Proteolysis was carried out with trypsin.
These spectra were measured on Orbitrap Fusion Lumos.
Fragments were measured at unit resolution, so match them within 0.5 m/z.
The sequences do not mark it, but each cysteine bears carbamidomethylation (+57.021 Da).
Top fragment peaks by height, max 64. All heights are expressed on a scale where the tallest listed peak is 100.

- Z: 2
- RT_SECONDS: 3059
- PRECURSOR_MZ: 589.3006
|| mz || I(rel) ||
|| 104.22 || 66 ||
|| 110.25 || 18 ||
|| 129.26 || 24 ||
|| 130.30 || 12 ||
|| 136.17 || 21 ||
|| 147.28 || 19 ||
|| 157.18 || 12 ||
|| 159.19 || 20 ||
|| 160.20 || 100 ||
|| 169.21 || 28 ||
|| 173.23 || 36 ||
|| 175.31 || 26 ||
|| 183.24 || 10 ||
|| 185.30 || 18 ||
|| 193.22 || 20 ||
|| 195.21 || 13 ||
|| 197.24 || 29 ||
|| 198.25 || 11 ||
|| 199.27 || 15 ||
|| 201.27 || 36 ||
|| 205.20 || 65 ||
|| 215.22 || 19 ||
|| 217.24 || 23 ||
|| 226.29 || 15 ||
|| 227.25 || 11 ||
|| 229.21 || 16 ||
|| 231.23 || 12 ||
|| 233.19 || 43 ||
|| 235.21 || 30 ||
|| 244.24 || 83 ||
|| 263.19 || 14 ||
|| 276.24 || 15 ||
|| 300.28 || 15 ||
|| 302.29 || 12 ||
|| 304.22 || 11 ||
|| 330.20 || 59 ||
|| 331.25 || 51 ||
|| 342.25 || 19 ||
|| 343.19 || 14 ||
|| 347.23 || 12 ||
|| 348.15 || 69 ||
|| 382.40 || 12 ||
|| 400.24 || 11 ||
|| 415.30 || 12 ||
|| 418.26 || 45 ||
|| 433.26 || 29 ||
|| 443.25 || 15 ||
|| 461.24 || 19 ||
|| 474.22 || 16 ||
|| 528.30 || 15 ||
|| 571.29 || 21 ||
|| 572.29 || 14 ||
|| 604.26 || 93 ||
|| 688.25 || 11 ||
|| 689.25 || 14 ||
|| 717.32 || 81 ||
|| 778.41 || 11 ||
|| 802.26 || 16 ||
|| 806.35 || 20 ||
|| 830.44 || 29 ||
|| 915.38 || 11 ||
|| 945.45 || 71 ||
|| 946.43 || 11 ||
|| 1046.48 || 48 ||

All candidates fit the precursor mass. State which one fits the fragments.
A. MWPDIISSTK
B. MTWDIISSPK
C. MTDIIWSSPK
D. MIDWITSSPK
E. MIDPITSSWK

Option: C; peptide: MTDIIWSSPK.

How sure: 99%
Fragment matches: 147.28: y1, 244.24: y2, 418.26: y4, 604.26: y5, 717.32: y6, 830.44: y7, 945.45: y8, 1046.48: y9, 233.19: b2, 348.15: b3, 461.24: b4, 400.24: y4-H2O, 215.22: b2-H2O, 330.20: b3-H2O, 443.25: b4-H2O, 205.20: a2, 433.26: a4, 159.19: imm. W, 946.43: y8 isotope